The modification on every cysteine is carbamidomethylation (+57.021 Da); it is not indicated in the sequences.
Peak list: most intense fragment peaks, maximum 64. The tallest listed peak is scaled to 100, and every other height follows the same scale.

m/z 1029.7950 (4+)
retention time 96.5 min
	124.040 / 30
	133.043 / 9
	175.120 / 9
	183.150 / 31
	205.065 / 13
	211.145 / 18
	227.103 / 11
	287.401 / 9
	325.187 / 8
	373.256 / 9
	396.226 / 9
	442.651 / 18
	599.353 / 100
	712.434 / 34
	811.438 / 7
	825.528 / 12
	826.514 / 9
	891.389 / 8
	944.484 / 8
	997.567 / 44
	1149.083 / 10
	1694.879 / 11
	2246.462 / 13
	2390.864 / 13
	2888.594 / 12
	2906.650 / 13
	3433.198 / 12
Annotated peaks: 175.120: y1; 373.256: y3; 599.353: y5; 712.434: y6; 825.528: y7; 997.567: y9; 205.065: b2; 811.438: y15-NH3 2+; 183.150: internal PL-CO; 211.145: internal PL; 227.103: internal PE; 325.187: internal NPI; 396.226: internal PINA; 133.043: immonium C(cam)
Rank 1: GM(+15.99)PLIDRPLTISGGACENPINAIAPIGTCIGDLIPEVVR - 0.60
Neutral mass: 4115.151 Da

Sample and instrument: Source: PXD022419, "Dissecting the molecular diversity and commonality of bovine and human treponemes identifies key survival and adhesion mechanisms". Sample conditions: organism: Treponema sp. T19; material: cell pellet. Protease used: trypsin. Measured on Q Exactive.